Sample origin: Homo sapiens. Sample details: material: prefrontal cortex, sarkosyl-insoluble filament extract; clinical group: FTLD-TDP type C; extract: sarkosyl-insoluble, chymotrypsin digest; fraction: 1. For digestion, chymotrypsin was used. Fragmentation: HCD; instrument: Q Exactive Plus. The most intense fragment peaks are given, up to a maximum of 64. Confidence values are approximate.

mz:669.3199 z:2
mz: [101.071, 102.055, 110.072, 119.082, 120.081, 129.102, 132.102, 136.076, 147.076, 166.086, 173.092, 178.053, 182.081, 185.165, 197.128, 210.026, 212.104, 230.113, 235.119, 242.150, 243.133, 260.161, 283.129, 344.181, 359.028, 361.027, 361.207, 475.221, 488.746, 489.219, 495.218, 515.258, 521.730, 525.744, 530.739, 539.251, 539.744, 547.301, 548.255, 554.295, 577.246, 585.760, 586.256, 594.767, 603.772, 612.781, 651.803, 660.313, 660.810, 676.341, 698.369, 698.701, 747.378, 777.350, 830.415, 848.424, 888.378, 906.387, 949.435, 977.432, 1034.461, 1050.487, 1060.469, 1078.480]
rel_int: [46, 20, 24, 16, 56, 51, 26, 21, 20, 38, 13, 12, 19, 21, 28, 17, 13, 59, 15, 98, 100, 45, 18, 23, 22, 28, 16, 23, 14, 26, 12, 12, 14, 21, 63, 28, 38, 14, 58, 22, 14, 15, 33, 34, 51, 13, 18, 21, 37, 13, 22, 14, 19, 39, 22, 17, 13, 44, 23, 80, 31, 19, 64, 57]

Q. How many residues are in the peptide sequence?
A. Its length is 11 residues.

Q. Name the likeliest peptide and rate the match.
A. DDKRFDEATQL (prob. 99%)

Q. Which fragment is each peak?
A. y1+ (132.102) | y2+ (260.161) | y3+ (361.207) | y9++ (554.295) | b4+ (515.258) | b6+ (777.350) | b7+ (906.387) | b8+ (977.432) | b8++ (489.219) | b9+ (1078.480) | b9++ (539.744) | b10++ (603.772) | y2-H2O+ (242.150) | y2-NH3+ (243.133) | y3-NH3+ (344.181) | b7-H2O+ (888.378) | b9-H2O+ (1060.469) | b9-H2O++ (530.739) | b10-H2O++ (594.767) | a8+ (949.435) | a9+ (1050.487) | prec-H2O++ (660.313) | prec-NH3++ (660.810) | internal-AT (173.092) | internal-TQ-H2O (212.104) | internal-TQ (230.113) | internal-DKRF (547.301) | imm. Q (101.071) | imm. E (102.055) | imm. F (120.081)

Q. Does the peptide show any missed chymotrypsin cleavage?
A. The chain stayed uncut after F5, which makes 1.